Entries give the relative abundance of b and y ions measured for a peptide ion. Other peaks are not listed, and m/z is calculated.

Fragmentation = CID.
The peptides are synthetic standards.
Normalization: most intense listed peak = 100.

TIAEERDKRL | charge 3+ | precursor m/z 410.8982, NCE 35
m/z=215.139 I=6.0 annotation=b2
m/z=344.217 I=1.0 annotation=y5 2+
m/z=416.298 I=4.0 annotation=y3
m/z=473.259 I=3.0 annotation=y7 2+
m/z=508.778 I=100.0 annotation=y8 2+
m/z=565.320 I=2.0 annotation=y9 2+

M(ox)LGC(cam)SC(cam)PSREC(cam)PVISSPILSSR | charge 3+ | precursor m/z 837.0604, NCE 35
m/z=261.127 I=4.0 annotation=b2
m/z=262.151 I=1.0 annotation=y2
m/z=318.148 I=2.0 annotation=b3
m/z=336.706 I=1.0 annotation=y6 2+
m/z=349.183 I=4.0 annotation=y3
m/z=380.222 I=1.0 annotation=y7 2+
m/z=462.267 I=4.0 annotation=y4
m/z=478.179 I=6.0 annotation=b4
m/z=480.280 I=2.0 annotation=y9 2+
m/z=529.814 I=4.0 annotation=y10 2+
m/z=533.217 I=3.0 annotation=b9 2+
m/z=565.211 I=5.0 annotation=b5
m/z=575.351 I=2.0 annotation=y5
m/z=578.340 I=24.0 annotation=y11 2+
m/z=597.739 I=5.0 annotation=b10 2+
m/z=658.356 I=13.0 annotation=y12 2+
m/z=672.404 I=59.0 annotation=y6
m/z=677.754 I=50.0 annotation=b11 2+
m/z=722.877 I=6.0 annotation=y13 2+
m/z=725.242 I=13.0 annotation=b6
m/z=726.280 I=15.0 annotation=b12 2+
m/z=759.436 I=42.0 annotation=y7
m/z=775.815 I=100.0 annotation=b13 2+
m/z=800.927 I=28.0 annotation=y14 2+
m/z=822.294 I=9.0 annotation=b7
m/z=844.443 I=4.0 annotation=y15 2+
m/z=846.468 I=99.0 annotation=y8
m/z=875.873 I=29.0 annotation=b15 2+
m/z=892.970 I=69.0 annotation=y16 2+
m/z=909.326 I=3.0 annotation=b8
m/z=919.389 I=23.0 annotation=b16 2+
m/z=959.552 I=75.0 annotation=y9
m/z=972.985 I=19.0 annotation=y17 2+
m/z=1016.501 I=42.0 annotation=y18 2+
m/z=1024.457 I=4.0 annotation=b18 2+
m/z=1058.620 I=10.0 annotation=y10
m/z=1065.427 I=5.0 annotation=b9
m/z=1080.999 I=4.0 annotation=b19 2+
m/z=1096.516 I=27.0 annotation=y19 2+
m/z=1125.027 I=93.0 annotation=y20 2+
m/z=1155.673 I=55.0 annotation=y11
m/z=1168.031 I=6.0 annotation=b21 2+
m/z=1181.569 I=6.0 annotation=y21 2+
m/z=1194.470 I=11.0 annotation=b10
m/z=1315.704 I=4.0 annotation=y12
m/z=1354.501 I=27.0 annotation=b11
m/z=1444.746 I=1.0 annotation=y13

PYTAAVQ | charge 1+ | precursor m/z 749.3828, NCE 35
m/z=317.182 I=1.0 annotation=y3
m/z=362.171 I=6.0 annotation=b3
m/z=388.219 I=2.0 annotation=y4
m/z=433.208 I=7.0 annotation=b4
m/z=489.267 I=4.0 annotation=y5
m/z=504.245 I=44.0 annotation=b5
m/z=603.314 I=100.0 annotation=b6

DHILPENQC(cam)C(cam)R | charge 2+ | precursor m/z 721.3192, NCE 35
m/z=253.093 I=16.0 annotation=b2
m/z=366.177 I=40.0 annotation=b3
m/z=479.261 I=27.0 annotation=b4
m/z=482.192 I=2.0 annotation=y7 2+
m/z=495.180 I=1.0 annotation=y3
m/z=623.239 I=1.0 annotation=y4
m/z=663.806 I=7.0 annotation=y10 2+
m/z=705.357 I=2.0 annotation=b6
m/z=737.282 I=3.0 annotation=y5
m/z=866.324 I=2.0 annotation=y6
m/z=947.458 I=1.0 annotation=b8
m/z=963.377 I=100.0 annotation=y7
m/z=1076.461 I=33.0 annotation=y8
m/z=1189.545 I=12.0 annotation=y9

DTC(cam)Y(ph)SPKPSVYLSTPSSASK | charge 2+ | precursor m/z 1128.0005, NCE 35
m/z=392.214 I=3.0 annotation=y4
m/z=479.246 I=1.0 annotation=y5
m/z=576.299 I=35.0 annotation=y6
m/z=620.142 I=2.0 annotation=b4
m/z=662.343 I=1.0 annotation=y13 2+
m/z=677.346 I=15.0 annotation=y7
m/z=689.773 I=2.0 annotation=b11 2+
m/z=707.174 I=9.0 annotation=b5
m/z=726.391 I=1.0 annotation=y14 2+
m/z=746.315 I=5.0 annotation=b12 2+
m/z=764.378 I=20.0 annotation=y8
m/z=774.917 I=3.0 annotation=y15 2+
m/z=804.227 I=2.0 annotation=b6
m/z=818.433 I=3.0 annotation=y16 2+
m/z=840.355 I=2.0 annotation=b14 2+
m/z=877.463 I=16.0 annotation=y9
m/z=932.322 I=11.0 annotation=b7
m/z=939.948 I=4.0 annotation=y17 2+
m/z=1011.432 I=5.0 annotation=b18 2+
m/z=1019.963 I=4.0 annotation=y18 2+
m/z=1029.375 I=2.0 annotation=b8
m/z=1040.526 I=30.0 annotation=y10
m/z=1054.948 I=8.0 annotation=b19 2+
m/z=1070.487 I=90.0 annotation=y19 2+
m/z=1116.407 I=2.0 annotation=b9
m/z=1139.594 I=3.0 annotation=y11
m/z=1215.475 I=7.0 annotation=b10
m/z=1226.626 I=3.0 annotation=y12
m/z=1323.679 I=100.0 annotation=y13
m/z=1378.538 I=5.0 annotation=b11
m/z=1451.774 I=4.0 annotation=y14
m/z=1491.623 I=16.0 annotation=b12
m/z=1548.827 I=20.0 annotation=y15
m/z=1578.655 I=4.0 annotation=b13
m/z=1635.859 I=11.0 annotation=y16
m/z=1679.702 I=5.0 annotation=b14

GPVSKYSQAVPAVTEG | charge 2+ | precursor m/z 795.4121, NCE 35
m/z=306.130 I=3.0 annotation=y3
m/z=405.198 I=2.0 annotation=y4
m/z=469.277 I=1.0 annotation=b5
m/z=573.288 I=85.0 annotation=y6
m/z=593.317 I=2.0 annotation=b12 2+
m/z=632.340 I=2.0 annotation=b6
m/z=642.851 I=8.0 annotation=b13 2+
m/z=672.356 I=9.0 annotation=y7
m/z=693.375 I=7.0 annotation=b14 2+
m/z=719.372 I=4.0 annotation=b7
m/z=743.393 I=5.0 annotation=y8
m/z=757.896 I=15.0 annotation=b15 2+
m/z=766.901 I=1.0 annotation=y15 2+
m/z=847.431 I=5.0 annotation=b8
m/z=871.452 I=1.0 annotation=y9
m/z=918.468 I=8.0 annotation=b9
m/z=1017.536 I=100.0 annotation=b10
m/z=1114.589 I=1.0 annotation=b11
m/z=1121.547 I=1.0 annotation=y11
m/z=1185.626 I=3.0 annotation=b12
m/z=1284.695 I=9.0 annotation=b13
m/z=1336.674 I=1.0 annotation=y13

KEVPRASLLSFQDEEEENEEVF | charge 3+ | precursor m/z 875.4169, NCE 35
m/z=265.155 I=2.0 annotation=y2
m/z=441.264 I=2.0 annotation=b8 2+
m/z=497.806 I=15.0 annotation=b9 2+
m/z=541.322 I=6.0 annotation=b10 2+
m/z=614.856 I=4.0 annotation=b11 2+
m/z=678.885 I=10.0 annotation=b12 2+
m/z=736.399 I=4.0 annotation=b13 2+
m/z=766.325 I=1.0 annotation=y6
m/z=800.920 I=4.0 annotation=b14 2+
m/z=865.441 I=5.0 annotation=b15 2+
m/z=895.368 I=1.0 annotation=y7
m/z=929.963 I=4.0 annotation=b16 2+
m/z=994.604 I=7.0 annotation=b9
m/z=1051.505 I=2.0 annotation=b18 2+
m/z=1116.027 I=13.0 annotation=b19 2+
m/z=1134.519 I=5.0 annotation=y19 2+
m/z=1180.548 I=100.0 annotation=b20 2+
m/z=1230.082 I=100.0 annotation=b21 2+
m/z=1248.574 I=3.0 annotation=y21 2+
m/z=1268.480 I=2.0 annotation=y10
m/z=1396.539 I=1.0 annotation=y11
m/z=1543.607 I=1.0 annotation=y12
m/z=1630.639 I=2.0 annotation=y13

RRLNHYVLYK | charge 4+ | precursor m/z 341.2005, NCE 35
m/z=147.113 I=14.9 annotation=y1
m/z=157.108 I=2.3 annotation=b2 2+
m/z=212.134 I=4.6 annotation=y3 2+
m/z=226.470 I=13.8 annotation=b5 3+
m/z=261.668 I=3.4 annotation=y4 2+
m/z=270.672 I=8.0 annotation=b4 2+
m/z=274.822 I=5.7 annotation=y6 3+
m/z=280.824 I=23.0 annotation=b6 3+
m/z=310.176 I=23.0 annotation=y2
m/z=313.210 I=4.6 annotation=b2
m/z=313.847 I=26.4 annotation=b7 3+
m/z=351.542 I=2.3 annotation=b8 3+
m/z=405.896 I=1.1 annotation=b9 3+
m/z=411.729 I=17.2 annotation=y6 2+
m/z=420.733 I=97.7 annotation=b6 2+
m/z=423.260 I=100.0 annotation=y3
m/z=426.294 I=1.1 annotation=b3
m/z=470.267 I=55.2 annotation=b7 2+
m/z=522.329 I=25.3 annotation=y4
m/z=526.809 I=37.9 annotation=b8 2+
m/z=540.336 I=2.3 annotation=b4
m/z=685.392 I=3.4 annotation=y5